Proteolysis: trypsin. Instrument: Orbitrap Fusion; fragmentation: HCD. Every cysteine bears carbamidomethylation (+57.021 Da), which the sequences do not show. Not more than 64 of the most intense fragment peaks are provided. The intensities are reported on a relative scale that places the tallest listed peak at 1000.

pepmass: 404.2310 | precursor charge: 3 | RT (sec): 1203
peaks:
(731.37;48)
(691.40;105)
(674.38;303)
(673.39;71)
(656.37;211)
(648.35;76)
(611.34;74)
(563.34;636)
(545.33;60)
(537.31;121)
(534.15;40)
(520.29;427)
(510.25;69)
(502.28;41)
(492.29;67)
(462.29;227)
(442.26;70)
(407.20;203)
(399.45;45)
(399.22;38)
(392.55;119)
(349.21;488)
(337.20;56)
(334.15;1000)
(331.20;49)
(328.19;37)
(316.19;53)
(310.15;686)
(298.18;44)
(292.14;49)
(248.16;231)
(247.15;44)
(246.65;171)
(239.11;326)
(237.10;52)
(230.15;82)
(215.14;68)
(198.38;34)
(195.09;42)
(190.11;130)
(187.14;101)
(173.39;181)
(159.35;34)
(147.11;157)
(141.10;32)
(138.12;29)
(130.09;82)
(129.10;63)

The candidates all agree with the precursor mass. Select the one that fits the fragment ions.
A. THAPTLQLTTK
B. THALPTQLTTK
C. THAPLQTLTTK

THAPLQTLTTK (C).

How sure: 0.99
Labelled peaks: y1 = 147.11, y2 = 248.16, y3 = 349.21, y4 = 462.29, y5 = 563.34, y6 = 691.40, b2 = 239.11, b3 = 310.15, b4 = 407.20, b5 = 520.29, b6 = 648.35, y1-H2O = 129.10, y1-NH3 = 130.09, y2-H2O = 230.15, y3-H2O = 331.20, y5-H2O = 545.33, y6-H2O = 673.39, y6-NH3 = 674.38, y6-H2O^2 = 337.20, y8-H2O^2 = 442.26, b3-H2O = 292.14, b5-H2O = 502.28, a5 = 492.29, internal-TL-CO = 187.14, internal-TL = 215.14, internal-TLT-H2O = 298.18, internal-TLT = 316.19